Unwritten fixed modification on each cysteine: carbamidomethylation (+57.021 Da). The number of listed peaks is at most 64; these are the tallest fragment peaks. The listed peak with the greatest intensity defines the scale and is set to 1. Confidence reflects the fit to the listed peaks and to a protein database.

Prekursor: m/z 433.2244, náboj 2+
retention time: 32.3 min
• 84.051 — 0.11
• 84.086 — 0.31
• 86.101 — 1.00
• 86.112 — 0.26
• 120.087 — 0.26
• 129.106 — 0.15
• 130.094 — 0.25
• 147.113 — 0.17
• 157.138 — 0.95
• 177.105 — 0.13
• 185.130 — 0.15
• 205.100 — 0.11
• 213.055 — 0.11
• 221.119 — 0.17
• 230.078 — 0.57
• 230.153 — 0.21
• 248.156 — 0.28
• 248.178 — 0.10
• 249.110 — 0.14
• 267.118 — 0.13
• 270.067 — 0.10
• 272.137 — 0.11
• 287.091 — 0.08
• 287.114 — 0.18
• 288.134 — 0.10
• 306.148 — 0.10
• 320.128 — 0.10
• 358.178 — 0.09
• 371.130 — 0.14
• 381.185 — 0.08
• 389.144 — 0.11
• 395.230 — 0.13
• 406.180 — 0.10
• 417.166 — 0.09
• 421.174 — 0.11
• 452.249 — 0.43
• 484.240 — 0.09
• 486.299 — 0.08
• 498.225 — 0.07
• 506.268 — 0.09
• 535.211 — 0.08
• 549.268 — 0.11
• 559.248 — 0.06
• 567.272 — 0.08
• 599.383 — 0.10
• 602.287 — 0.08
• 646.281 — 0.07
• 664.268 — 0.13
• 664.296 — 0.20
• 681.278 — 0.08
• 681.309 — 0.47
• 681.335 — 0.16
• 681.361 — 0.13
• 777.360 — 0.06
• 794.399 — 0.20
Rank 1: ALNDGFTK
Match confidence: 0.99
Mods: none | Monoisotopic mass: 864.4341 Da | Share of listed intensity explained: 24% | Cleavages seen: 7 of 7 | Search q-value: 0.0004 | Measured neutral mass: 864.434 Da
Matched peaks: 681.309 = y6; 452.249 = y4; 248.156 = y2; 230.153 = y2-H2O; 664.296 = y6-NH3; 794.399 = y7; 147.113 = y1; 185.130 = b2; 395.230 = y3; 549.268 = y5-H2O; 567.272 = y5

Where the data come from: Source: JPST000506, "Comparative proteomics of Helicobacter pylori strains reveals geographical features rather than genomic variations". Recorded for this sample: organism: Helicobacter pylori. The peptides result from digestion with trypsin.